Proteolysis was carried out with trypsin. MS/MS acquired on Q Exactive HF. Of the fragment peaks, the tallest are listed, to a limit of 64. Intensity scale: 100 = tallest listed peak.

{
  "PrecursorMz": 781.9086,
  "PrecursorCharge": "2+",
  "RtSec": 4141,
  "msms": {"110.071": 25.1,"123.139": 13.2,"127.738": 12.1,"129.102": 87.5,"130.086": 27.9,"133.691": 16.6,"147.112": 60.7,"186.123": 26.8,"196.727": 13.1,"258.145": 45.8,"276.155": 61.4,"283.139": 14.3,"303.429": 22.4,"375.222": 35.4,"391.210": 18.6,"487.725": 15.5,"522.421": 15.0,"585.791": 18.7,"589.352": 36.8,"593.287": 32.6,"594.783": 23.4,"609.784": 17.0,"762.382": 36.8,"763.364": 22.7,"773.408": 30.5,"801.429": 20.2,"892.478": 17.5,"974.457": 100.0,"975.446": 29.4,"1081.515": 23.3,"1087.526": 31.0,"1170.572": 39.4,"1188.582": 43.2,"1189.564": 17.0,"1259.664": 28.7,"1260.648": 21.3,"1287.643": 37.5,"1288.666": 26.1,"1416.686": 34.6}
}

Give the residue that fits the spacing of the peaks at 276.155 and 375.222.
The observed gap, 99.067, agrees with the residue mass of valine (V), 99.068.

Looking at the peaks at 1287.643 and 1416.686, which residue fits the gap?
gap=129.043; residue=glutamate (E); residue mass=129.043

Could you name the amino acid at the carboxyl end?
The residue is lysine (K).

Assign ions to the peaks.
147.112 = y1 | 276.155 = y2 | 375.222 = y3 | 589.352 = y5 | 801.429 = y7 | 391.210 = b3 | 762.382 = b6 | 974.457 = b8 | 487.725 = b8(2+) | 1087.526 = b9 | 1188.582 = b10 | 594.783 = b10(2+) | 1287.643 = b11 | 1416.686 = b12 | 129.102 = y1-H2O | 130.086 = y1-NH3 | 258.145 = y2-H2O | 1170.572 = b10-H2O | 585.791 = b10-H2O(2+) | 1259.664 = a11 | 773.408 = precursor-NH3(2+)

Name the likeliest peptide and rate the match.
1) AYRLEEPDLTVEK	99%

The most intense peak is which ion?
The peak at m/z 974.457 belongs to b8, i.e. the first 8 residues (AYRLEEPD), charge 1+.

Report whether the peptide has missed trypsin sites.
1 missed, following R3.

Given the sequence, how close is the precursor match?
From the calculated m/z, 781.9067, an error of +2.5 ppm follows.

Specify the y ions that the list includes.
y1, y2, y3, y5 and y7.